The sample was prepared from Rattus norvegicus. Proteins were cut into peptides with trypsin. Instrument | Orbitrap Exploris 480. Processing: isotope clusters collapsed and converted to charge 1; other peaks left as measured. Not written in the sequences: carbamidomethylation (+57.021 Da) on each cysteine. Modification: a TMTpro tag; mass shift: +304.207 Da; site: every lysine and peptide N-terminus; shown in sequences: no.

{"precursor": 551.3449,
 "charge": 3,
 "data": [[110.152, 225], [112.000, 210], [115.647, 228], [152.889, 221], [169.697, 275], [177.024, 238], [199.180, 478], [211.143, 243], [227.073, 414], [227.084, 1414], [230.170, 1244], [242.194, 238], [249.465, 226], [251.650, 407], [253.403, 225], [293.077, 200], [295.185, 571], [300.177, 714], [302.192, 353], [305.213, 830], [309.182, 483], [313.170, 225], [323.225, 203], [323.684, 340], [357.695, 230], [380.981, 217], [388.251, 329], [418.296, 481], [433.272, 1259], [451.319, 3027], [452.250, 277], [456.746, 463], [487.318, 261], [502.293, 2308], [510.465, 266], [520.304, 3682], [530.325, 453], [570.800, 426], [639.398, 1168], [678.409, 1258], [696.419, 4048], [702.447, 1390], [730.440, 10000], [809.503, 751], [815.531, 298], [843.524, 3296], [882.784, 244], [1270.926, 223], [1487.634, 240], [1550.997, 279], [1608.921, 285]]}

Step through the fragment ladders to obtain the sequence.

Neutral mass 1651.013 Da (precursor m/z 551.3449, 3+).

y series from the C-terminal end, starting value H2O + H+ (19.018):
y1 451.319: +432.301 = K(+304.21)
y3 639.398: +188.079 = perhaps G + M, or S + T (order unknown)
y4 696.419: +57.021 = G
y5 809.503: +113.084 = L/I
Going from the last y ion to the whole peptide (MH+): 842.52 = a gap (residues unknown)

b ions: N-terminus first, starting mass one proton (1.007):
b1 433.272: +432.265 = Q with the terminal +304.21
b2 520.304: +87.032 = S
b4 730.440: +210.136 = perhaps L/I + P (order unknown)
b5 843.524: +113.084 = L/I

Sequence with mass gaps: QS[gap 210.136]LLG[gap 188.079]K. Leu and Ile weigh the same, so both are written L.

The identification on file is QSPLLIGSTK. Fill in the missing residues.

- PL: calculated 210.137, observed 210.136
- ST: calculated 188.080, observed 188.079
Its calculated mass is 1651.017 Da, and the precursor gives 1651.013.

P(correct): 99%
Peak identities: 211.143 int. PL, 305.213 intact tag, 433.272 b1, 451.319 y1, 502.293 b2-H2O, 520.304 b2, 639.398 y3, 678.409 y4-H2O, 696.419 y4, 702.447 a4, 730.440 b4, 809.503 y5, 815.531 a5, 843.524 b5